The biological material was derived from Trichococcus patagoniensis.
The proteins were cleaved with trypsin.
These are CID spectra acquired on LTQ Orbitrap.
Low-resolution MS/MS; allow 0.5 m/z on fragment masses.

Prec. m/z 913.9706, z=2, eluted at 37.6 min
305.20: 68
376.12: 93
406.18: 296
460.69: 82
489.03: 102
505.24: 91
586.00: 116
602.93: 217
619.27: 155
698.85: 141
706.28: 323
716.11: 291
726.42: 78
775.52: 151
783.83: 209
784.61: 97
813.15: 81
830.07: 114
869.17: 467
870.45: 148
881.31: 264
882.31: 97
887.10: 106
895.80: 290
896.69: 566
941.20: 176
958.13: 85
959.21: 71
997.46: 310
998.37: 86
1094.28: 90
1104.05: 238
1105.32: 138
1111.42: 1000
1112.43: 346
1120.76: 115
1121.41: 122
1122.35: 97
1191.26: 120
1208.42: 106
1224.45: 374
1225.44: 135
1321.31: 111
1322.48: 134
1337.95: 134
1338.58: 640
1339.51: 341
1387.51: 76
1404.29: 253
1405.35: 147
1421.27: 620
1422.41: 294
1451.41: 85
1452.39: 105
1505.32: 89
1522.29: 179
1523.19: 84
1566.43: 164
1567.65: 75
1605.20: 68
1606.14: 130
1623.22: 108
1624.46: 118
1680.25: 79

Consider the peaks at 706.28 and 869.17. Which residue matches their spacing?
The distance between the peaks is 162.89, which fits the residue mass of tyrosine (Y), 163.06.

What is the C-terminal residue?
Lysine (K)

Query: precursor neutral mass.
(m/z − 1.00728) × 2 = 1825.927 Da.

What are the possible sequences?
* FIDINLNQYSNVTTGK	99%

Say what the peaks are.
  305.20 y3
  376.12 b3
  406.18 y4
  489.03 b4
  505.24 y5
  586.00 b5-NH3
  602.93 b5
  619.27 y6
  706.28 y7
  716.11 b6
  726.42 y13++
  783.83 y14++
  813.15 b7-NH3
  830.07 b7
  869.17 y8
  941.20 b8-NH3
  997.46 y9
  998.37 y9 isotope
  1094.28 y10-NH3
  1111.42 y10
  1112.43 y10 isotope
  1121.41 b9
  1122.35 b9 isotope
  1191.26 b10-NH3
  1208.42 b10
  1224.45 y11
  1225.44 y11 isotope
  1322.48 b11
  1338.58 y12
  1339.51 y12 isotope
  1421.27 b12
  1422.41 b12 isotope
  1451.41 y13
  1566.43 y14

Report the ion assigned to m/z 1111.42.
The signal at m/z 1111.42 is annotated y10: the last 10 residues (NQYSNVTTGK), charge 1+.

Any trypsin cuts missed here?
None were missed.

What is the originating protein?
CTP synthase (pyrG, A0A2T5IF39), residues 78 to 93.

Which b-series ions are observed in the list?
b3, b4, b5, b6, b7, b9, b10, b11 and b12.